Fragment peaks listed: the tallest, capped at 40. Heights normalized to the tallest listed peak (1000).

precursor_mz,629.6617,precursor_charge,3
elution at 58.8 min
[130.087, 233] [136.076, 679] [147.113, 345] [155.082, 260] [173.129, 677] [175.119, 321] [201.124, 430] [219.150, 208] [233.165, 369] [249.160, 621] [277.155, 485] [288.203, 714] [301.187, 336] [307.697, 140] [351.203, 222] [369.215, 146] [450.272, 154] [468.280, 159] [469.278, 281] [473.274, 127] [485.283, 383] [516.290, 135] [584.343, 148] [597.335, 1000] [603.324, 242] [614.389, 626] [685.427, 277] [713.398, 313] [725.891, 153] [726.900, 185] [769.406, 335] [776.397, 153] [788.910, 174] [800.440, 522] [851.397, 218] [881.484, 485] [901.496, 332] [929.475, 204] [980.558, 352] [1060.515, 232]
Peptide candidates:
- SDPGITVSTQTDAPGLTVK 0.90
Chemical formula: C80H135N21O31; Calculated mass: 1885.9633 Da; Mass error: -0.0 ppm; Explained intensity: 19%; Backbone bonds with an ion: 5 of 18; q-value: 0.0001; Protein: MORC family CW-type zinc finger protein 3 (Morc3, F7BJB9); Residues: 639-657; Neutral mass: 1885.963 Da; Order taken from the database: S1-Q10, P14-V18
Fragment matches:
* 130.087 = y1-NH3
* 147.113 = y1
* 307.697 = y6 2+
* 614.389 = y6
* 685.427 = y7
* 800.440 = y8
* 901.496 = y9

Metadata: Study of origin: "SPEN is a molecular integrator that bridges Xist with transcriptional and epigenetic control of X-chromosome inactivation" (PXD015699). This one is from Mus musculus. Experimental condition: material: nuclear extract; extract: GFP-trap immunoprecipitate. The digest was prepared with trypsin. Instrument: Q Exactive HF-X, HCD.